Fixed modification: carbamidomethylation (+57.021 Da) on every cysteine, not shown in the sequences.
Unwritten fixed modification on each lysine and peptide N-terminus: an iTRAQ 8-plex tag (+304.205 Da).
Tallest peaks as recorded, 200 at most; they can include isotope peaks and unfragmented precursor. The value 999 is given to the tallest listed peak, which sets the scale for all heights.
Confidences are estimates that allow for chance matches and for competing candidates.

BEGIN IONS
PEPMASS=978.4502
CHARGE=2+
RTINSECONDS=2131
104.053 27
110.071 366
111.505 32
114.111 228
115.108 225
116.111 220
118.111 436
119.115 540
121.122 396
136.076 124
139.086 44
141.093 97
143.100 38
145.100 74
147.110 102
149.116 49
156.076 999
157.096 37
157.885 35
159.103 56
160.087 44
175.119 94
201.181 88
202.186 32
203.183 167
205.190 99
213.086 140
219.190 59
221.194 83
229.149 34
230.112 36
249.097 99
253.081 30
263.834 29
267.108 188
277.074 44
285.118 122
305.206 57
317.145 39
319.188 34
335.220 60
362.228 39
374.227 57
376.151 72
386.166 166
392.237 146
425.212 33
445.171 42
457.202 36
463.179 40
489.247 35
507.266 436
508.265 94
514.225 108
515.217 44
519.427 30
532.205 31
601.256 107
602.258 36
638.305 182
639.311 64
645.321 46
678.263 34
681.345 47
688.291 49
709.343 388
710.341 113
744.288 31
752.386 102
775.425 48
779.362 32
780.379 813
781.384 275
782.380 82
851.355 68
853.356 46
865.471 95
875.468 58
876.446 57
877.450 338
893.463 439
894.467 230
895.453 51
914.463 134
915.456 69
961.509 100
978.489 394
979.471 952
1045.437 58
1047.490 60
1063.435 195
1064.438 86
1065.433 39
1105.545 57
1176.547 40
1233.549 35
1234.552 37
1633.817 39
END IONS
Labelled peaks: y_1 = 156.076 | y_2 = 285.118 | y_3 = 386.166 | y_4 = 457.202 | y_5 = 514.225 | y_6 = 601.256 | y_7 = 688.291 | y_8 = 851.355 | y_10 = 1063.435 | b_1 = 392.237 | b_2 = 507.266 | b_3 = 638.305 | b_4 = 709.343 | b_5 = 780.379 | b_6 = 893.463 | b_8 = 1105.545 | y_2-H2O = 267.108 | y_10-H2O = 1045.437 | b_6-H2O = 875.468 | a_5 = 752.386 | a_6 = 865.471 | int PD = 213.086 | int GAT = 230.112 | int SGAT = 317.145 | int PDY = 376.151 | int PDYS = 463.179 | immonium M = 104.053 | immonium H = 110.071 | immonium Y = 136.076 | tag reporter = 114.111 | tag reporter = 115.108 | tag reporter = 116.111 | tag reporter = 118.111 | tag reporter = 119.115 | tag reporter = 121.122 | b_2 isotope = 508.265 | y_6 isotope = 602.258 | b_3 isotope = 639.311 | b_4 isotope = 710.341 | b_5 isotope = 781.384 | b_5 2nd isotope = 782.380 | b_6 isotope = 894.467 | y_10 isotope = 1064.438 | y_10 2nd isotope = 1065.433
First choice: SDMAAIPDYSSGATEH - high
Chemical formula: C75[13C]7H126N21[15N]O31S | Calculated mass: 1954.8885 Da | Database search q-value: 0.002 | Termini: one end was not made by the enzyme | Order not shown by the fragments: P7-D8

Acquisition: Organism: Penaeus vannamei. The sample: material: hepatopancreas; treatment: white spot syndrome virus infection; time: 12 h post infection. Proteins were proteolysed with trypsin. Spectra were acquired on Q Exactive HF.